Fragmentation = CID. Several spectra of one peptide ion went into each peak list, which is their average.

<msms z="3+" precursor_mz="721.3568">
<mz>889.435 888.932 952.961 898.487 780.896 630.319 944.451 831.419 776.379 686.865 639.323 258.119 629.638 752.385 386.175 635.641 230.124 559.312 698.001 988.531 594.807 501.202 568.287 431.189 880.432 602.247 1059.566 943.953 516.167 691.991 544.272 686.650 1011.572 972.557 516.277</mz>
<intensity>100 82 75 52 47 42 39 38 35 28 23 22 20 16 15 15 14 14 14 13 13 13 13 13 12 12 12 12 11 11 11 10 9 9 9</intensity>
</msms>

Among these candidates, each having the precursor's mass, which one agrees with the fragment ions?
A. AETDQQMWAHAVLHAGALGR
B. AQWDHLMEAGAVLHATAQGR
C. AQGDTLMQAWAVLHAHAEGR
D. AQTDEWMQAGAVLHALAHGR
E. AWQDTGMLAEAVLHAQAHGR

AWQDTGMLAEAVLHAQAHGR, choice E.

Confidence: very strong
Peak labels: 230.124 [a2] | 258.119 [b2] | 386.175 [b3] | 501.202 [b4] | 568.287 [y5] | 594.807 [y11++] | 602.247 [b5] | 630.319 [y12++] | 635.641 [y18+++] | 639.323 [y6] | 686.865 [y13++] | 752.385 [y14++] | 776.379 [y7] | 780.896 [y15++] | 831.419 [y16++] | 888.932 [y17++] | 889.435 [y17++ isotope] | 943.953 [y18-H2O++] | 944.451 [y18-NH3++] | 952.961 [y18++] | 988.531 [y9] | 1059.566 [y10]